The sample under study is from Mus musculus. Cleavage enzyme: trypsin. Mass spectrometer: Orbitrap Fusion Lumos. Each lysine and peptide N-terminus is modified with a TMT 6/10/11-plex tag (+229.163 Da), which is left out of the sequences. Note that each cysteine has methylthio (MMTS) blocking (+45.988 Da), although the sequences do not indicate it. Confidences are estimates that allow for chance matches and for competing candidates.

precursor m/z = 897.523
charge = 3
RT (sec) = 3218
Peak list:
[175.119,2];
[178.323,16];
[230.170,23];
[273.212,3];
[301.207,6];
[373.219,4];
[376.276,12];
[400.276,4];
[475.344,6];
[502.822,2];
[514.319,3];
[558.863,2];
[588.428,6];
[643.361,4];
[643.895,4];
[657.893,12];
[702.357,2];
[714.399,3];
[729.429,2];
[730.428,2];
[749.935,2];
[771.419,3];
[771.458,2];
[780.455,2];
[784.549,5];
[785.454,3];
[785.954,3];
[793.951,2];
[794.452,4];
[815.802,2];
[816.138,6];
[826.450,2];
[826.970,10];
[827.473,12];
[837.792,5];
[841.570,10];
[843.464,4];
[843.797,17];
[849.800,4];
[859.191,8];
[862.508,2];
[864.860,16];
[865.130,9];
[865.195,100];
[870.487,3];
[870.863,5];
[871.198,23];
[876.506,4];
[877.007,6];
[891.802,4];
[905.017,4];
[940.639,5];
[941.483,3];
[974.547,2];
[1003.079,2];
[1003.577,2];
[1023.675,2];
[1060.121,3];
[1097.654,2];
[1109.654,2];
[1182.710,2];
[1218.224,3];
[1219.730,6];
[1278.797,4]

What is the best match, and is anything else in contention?
  AVNEAGVSKPSAT[+79.9663]VGPVIVK (near certain, 98%)

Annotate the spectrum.
230.17 [tag ion], 273.21 [a1], 301.21 [b1], 376.28 [y1], 400.28 [b2], 475.34 [y2], 514.32 [b3], 588.43 [y3], 643.36 [b4], 657.89 [b9^2], 714.40 [b5], 749.94 [b11^2], 771.42 [b6], 784.55 [y5], 785.45 [b12^2], 785.95 [b12^2 iso1], 826.97 [b13-98^2], 827.47 [b13-98^2 iso1], 841.57 [y6], 864.86 [precursor-98^3], 870.49 [b7], 876.51 [b14-98^2], 877.01 [b14-98^2 iso1], 905.02 [b15-98^2], 940.64 [y7], 1003.08 [b17-98^2], 1003.58 [b17-98^2 iso1], 1023.68 [y8-98], 1278.80 [y11-98]

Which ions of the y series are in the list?
y1, y2, y3, y5, y6 and y7.

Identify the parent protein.
Titin (Ttn, A2ASS6), residues 17882 to 17901.

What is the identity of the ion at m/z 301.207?
mz=301.207; ion=b1; description=the first residue (A), charge 1+